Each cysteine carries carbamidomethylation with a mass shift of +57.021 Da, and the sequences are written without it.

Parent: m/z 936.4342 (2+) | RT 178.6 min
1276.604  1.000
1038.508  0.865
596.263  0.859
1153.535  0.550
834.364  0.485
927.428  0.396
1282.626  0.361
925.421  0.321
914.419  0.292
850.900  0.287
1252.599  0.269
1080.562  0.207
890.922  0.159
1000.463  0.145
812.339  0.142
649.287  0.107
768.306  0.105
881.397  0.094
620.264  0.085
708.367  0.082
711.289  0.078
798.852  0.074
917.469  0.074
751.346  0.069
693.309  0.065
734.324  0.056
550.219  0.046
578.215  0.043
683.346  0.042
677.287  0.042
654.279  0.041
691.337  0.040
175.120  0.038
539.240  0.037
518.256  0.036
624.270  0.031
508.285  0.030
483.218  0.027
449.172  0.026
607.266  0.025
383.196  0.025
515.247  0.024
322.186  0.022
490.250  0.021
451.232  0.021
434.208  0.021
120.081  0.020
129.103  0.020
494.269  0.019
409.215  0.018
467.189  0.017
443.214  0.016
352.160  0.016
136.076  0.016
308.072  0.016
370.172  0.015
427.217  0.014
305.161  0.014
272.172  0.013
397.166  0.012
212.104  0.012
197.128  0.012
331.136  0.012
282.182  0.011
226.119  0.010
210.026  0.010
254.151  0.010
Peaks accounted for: [(175.120, "y1 +R"), (322.186, "y2 +F"), (539.240, "y4 +GC"), (596.263, "y5 +G"), (711.289, "y6 +D"), (812.339, "y7 +T"), (925.421, "y8 +L"), (1038.508, "y9 +L"), (1153.535, "y10 +D"), (1252.599, "y11 +V"), (850.900, "y15++"), (370.172, "b4"), (620.264, "b6 +VE(+21.98)"), (834.364, "b8 +VD"), (1276.604, "b12"), (305.161, "y2-NH3"), (693.309, "y12-H2O++"), (352.160, "b4-H2O"), (451.232, "b5-H2O"), (927.428, "precursor-H2O++"), (212.104, "internal NP"), (120.081, "Imm-F")]
Peptide call: GNPTVEVDLLTDGGCFR and a sodium ion in place of a proton (+21.982 Da), position not fixed by the fragments
Estimated confidence: good
Protein match: Enolase 2 (ENO2, Q9BPL7) | Organism: Toxoplasma gondii | Observed mass: 1870.854 Da

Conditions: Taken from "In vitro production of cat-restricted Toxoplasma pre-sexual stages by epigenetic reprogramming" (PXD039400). The study's record names Homo sapiens and Toxoplasma gondii RH. Sample conditions: strain: RH AP2XII-1 mAID / AP2XI-2 mAID; material: infected human foreskin fibroblast cells; genotype: AP2XII-1 and AP2XI-2 conditional double knockdown (auxin-inducible degron); treatment: indole-3-acetic acid (AP2 depletion); time: 48 h; medium: DMEM with 10% fetal bovine serum. The digesting enzyme was trypsin. Instrument used: Q Exactive HF.